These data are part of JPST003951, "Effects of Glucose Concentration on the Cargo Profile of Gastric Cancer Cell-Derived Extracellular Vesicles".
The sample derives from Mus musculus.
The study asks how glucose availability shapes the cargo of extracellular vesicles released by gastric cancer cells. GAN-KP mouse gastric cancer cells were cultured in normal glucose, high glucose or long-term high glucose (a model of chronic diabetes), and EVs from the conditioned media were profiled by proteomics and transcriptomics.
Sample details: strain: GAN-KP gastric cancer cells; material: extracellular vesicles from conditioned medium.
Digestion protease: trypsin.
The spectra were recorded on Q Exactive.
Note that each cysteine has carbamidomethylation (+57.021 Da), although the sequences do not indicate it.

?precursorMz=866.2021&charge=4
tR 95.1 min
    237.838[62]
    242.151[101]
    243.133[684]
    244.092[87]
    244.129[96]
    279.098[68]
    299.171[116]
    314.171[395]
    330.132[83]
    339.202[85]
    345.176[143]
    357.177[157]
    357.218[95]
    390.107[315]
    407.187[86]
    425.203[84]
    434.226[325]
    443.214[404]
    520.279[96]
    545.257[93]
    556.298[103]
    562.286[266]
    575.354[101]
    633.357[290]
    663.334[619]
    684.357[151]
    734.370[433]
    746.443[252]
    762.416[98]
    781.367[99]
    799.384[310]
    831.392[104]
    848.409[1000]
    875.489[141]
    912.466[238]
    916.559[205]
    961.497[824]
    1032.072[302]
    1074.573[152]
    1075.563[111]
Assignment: IEAELQDICNDVLELLDKYLILNATQAESK (90%)
PTMs: only the fixed ones | Chemical formula: C151H249N37O53S | Calculated mass: 3460.7647 Da | Precursor mass error: +4.2 ppm | Matched intensity: 80% | Bond coverage: 14 of 29 | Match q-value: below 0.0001 | From protein: 14-3-3 protein beta/alpha (Ywhab, Q9CQV8) | Observed mass: 3460.779 Da | Order not fixed by the main ion series: I1-E2, C9-L20, A27-K30
Assigned peaks: 848.409 is y8+, 961.497 is y9+, 243.133 is b2+, 663.334 is y6+, 734.370 is y7+, 443.214 is b4+, 314.171 is b3+, 434.226 is y4+, 390.107 is int CND, 799.384 is b7+, 562.286 is y5+, 912.466 is b8+, 357.177 is int LQD, 1074.573 is y10+, 684.357 is b6+, 345.176 is y3-H2O+, 299.171 is int LNA, 831.392 is y8-NH3+, 556.298 is b5+, 242.151 is int LQ, 781.367 is b7-H2O+, 244.129 is int DK, 520.279 is int LDKY, 545.257 is y5-NH3+, 244.092 is int QD, 425.203 is b4-H2O+, 330.132 is int EAE